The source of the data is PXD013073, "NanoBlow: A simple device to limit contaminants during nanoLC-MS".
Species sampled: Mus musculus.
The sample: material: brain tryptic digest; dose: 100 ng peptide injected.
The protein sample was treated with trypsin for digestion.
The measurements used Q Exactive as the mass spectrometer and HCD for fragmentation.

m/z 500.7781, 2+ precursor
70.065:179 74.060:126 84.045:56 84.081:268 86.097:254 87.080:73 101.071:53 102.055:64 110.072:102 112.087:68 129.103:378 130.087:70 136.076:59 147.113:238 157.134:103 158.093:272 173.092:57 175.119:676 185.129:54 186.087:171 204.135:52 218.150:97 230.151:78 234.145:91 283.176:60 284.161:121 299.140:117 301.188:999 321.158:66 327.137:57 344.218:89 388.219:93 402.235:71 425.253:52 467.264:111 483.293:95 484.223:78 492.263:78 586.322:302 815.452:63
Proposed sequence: NATKPSPASK - firm, 99%
Elemental formula: C42H73N13O15; Mass error: +6.7 ppm; Explained intensity: 54%; Source protein: Sideroflexin-5 (Sfxn5, Q925N0); Observed mass: 999.542 Da; Order not fixed by the main ion series: N1-A2, T3-K4, P5-S6, P7-A8
Annotated peaks:
  70.065 immonium P
  74.060 immonium T
  84.081 immonium K-NH3
  129.103 y1-H2O
  130.087 y1-NH3
  147.113 y1
  158.093 a2
  186.087 b2
  234.145 y2
  283.176 internal ATK-H2O
  301.188 internal ATK
  402.235 y4
  492.263 prec-NH3++
  586.322 y6